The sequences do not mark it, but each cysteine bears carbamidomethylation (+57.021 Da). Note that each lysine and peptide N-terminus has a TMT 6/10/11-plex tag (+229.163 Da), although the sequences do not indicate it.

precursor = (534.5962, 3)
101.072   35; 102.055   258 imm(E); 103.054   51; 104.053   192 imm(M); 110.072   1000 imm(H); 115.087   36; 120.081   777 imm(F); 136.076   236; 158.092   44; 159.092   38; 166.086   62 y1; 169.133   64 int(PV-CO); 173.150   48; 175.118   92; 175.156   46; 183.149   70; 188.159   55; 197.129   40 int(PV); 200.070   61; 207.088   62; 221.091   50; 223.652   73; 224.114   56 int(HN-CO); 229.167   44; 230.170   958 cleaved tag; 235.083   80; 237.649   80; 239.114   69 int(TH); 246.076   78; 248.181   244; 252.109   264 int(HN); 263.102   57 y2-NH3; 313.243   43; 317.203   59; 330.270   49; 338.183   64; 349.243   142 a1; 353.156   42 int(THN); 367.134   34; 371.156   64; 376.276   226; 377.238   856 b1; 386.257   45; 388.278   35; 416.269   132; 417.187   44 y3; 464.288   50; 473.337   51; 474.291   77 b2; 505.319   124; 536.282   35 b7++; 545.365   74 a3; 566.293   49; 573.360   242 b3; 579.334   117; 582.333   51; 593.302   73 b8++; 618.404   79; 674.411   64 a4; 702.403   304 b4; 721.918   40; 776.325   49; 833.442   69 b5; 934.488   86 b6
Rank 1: FPVEMTHNHNF (prob. 99%)
Modified residues: only the fixed ones
Theoretical neutral mass: 1600.7659 Da
Mass error: +0.5 ppm
Matched intensity: 67%
Protein's organism: Bos taurus
Neutral mass: 1600.767 Da
Specificity: one end was not made by the enzyme

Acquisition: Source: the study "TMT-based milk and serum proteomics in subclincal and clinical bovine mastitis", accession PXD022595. The sample was obtained from Bos taurus. Sample details: material: serum. The digesting enzyme was trypsin. Measurements were performed with Q Exactive as the instrument.